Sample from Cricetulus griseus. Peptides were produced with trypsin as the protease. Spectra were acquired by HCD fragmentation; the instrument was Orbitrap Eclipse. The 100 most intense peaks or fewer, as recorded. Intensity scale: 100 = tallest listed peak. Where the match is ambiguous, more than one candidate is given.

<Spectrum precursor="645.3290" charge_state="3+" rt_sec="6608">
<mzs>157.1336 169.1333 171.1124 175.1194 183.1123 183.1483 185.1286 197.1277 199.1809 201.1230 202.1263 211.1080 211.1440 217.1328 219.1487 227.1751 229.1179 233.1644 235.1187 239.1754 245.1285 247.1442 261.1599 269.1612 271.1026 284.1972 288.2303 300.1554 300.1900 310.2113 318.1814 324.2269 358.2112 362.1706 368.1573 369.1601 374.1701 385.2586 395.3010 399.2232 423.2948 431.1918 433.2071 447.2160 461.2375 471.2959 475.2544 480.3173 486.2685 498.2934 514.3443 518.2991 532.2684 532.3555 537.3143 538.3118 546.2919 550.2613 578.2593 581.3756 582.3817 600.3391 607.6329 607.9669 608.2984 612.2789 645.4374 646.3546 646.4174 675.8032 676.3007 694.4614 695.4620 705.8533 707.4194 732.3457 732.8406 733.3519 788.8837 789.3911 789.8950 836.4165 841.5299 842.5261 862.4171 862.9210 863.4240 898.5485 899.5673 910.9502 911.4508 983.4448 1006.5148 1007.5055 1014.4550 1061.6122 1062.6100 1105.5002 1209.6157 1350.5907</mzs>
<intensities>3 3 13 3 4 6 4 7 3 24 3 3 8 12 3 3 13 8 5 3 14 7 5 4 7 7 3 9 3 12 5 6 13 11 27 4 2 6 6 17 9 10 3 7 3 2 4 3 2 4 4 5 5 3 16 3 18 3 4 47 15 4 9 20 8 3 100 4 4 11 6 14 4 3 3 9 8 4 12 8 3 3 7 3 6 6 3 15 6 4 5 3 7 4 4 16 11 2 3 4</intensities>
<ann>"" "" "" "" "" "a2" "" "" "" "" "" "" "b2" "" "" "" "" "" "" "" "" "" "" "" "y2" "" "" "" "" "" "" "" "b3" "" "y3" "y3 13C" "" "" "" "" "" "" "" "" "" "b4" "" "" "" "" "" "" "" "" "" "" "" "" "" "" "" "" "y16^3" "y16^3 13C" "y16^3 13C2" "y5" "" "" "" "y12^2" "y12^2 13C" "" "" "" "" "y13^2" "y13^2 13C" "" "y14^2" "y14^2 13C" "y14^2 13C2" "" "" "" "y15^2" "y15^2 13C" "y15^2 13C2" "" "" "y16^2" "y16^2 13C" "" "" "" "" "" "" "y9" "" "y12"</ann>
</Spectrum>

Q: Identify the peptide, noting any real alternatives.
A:
* IPFLLSGTSYKDLMPHD, secure